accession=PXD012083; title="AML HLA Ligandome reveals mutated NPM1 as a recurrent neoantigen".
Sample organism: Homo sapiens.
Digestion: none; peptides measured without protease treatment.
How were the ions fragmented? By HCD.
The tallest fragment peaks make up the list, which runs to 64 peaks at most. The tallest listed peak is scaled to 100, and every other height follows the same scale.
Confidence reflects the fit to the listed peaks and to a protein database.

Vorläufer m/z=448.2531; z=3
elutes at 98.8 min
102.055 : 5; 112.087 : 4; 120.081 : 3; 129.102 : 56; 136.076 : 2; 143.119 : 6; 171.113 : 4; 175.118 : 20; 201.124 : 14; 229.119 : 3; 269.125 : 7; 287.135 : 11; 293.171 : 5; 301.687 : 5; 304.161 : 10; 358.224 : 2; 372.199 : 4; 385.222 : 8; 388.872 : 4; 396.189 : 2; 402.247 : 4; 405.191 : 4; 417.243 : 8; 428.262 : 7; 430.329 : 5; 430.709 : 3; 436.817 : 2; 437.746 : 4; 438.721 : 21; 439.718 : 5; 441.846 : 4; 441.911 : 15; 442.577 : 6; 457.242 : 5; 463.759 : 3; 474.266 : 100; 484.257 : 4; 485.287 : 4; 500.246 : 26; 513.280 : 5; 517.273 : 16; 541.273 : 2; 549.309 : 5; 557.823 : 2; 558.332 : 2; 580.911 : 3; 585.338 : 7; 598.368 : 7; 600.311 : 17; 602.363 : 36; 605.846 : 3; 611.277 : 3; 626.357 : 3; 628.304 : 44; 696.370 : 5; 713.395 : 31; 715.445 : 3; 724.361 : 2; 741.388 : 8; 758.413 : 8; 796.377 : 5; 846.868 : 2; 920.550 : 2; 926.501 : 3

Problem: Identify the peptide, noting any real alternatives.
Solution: DLRDQLKGIER
ID confidence: 99%

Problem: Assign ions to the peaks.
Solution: {"102.055": "imm(E)", "112.087": "imm(R-NH3)", "143.119": "internal GI-CO", "171.113": "internal GI", "175.118": "y(1)", "201.124": "a(2)", "229.119": "b(2)", "287.135": "y(2)-NH3", "293.171": "y(5)-NH3++", "301.687": "y(5)++", "304.161": "y(2)", "358.224": "y(6)++", "385.222": "b(3)", "417.243": "y(3)", "442.577": "parent-NH3+++", "457.242": "y(4)-NH3", "463.759": "b(8)++", "474.266": "y(4)", "500.246": "b(4)", "513.280": "internal LRDQ", "549.309": "y(9)-NH3++", "557.823": "y(9)++", "585.338": "y(5)-NH3", "600.311": "a(5)", "602.363": "y(5)", "605.846": "y(10)-NH3++", "611.277": "b(5)-NH3", "628.304": "b(5)", "713.395": "a(6)", "715.445": "y(6)", "724.361": "b(6)-NH3", "741.388": "b(6)", "926.501": "b(8)"}

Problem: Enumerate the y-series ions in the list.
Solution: y1, y2, y3, y4, y5, y6 and y9.

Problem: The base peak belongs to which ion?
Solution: For m/z 474.266, the assignment is y(4): the last 4 residues (GIER), charge 1+.

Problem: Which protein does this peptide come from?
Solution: G/T mismatch-specific thymine DNA glycosylase (TDG, Q13569), residues 294 to 304.